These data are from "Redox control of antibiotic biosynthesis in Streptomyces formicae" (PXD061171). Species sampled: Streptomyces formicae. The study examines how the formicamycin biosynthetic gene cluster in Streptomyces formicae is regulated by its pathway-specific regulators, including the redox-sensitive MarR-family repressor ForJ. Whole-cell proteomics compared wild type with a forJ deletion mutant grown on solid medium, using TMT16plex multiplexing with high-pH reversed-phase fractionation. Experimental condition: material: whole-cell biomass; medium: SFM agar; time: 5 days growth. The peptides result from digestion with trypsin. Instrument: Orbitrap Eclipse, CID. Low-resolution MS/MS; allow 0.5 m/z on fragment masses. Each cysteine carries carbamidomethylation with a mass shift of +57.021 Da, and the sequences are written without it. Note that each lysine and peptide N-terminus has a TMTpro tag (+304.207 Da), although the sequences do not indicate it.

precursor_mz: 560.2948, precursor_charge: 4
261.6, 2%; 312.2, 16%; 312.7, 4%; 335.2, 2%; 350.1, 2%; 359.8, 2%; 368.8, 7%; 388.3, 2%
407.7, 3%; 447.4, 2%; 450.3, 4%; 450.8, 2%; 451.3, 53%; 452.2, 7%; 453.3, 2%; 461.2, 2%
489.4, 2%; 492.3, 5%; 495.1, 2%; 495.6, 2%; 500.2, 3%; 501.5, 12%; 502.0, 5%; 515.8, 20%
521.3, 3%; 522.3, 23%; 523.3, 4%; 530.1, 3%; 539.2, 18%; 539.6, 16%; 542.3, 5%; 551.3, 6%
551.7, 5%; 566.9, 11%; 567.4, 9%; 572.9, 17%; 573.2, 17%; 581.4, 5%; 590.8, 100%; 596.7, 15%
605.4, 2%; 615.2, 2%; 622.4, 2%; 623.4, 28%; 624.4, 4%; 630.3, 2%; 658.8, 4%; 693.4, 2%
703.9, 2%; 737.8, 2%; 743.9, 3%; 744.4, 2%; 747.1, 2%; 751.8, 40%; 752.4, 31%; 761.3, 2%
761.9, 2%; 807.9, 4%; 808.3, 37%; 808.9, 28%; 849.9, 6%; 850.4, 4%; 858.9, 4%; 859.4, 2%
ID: AWHDGWSDGWITAK (0.99)
Precursor mass error: -0.6 ppm
Backbone bonds with an ion: 6 of 13
From protein: phospholipase C (KY5_5660, A0A291QGJ5)
Location: 134-147
Organism: Streptomyces formicae
Precursor neutral mass: 2237.150 Da
Residues the ladder does not order: A1-S7, D8-G9
Identified fragments: 312.2 [y3²⁺], 451.3 [y1], 452.2 [y1 isotope], 522.3 [y2], 523.3 [y2 isotope], 572.9 [b7²⁺], 623.4 [y3], 624.4 [y3 isotope], 658.8 [b9²⁺], 751.8 [b10²⁺], 808.3 [b11²⁺], 858.9 [b12²⁺]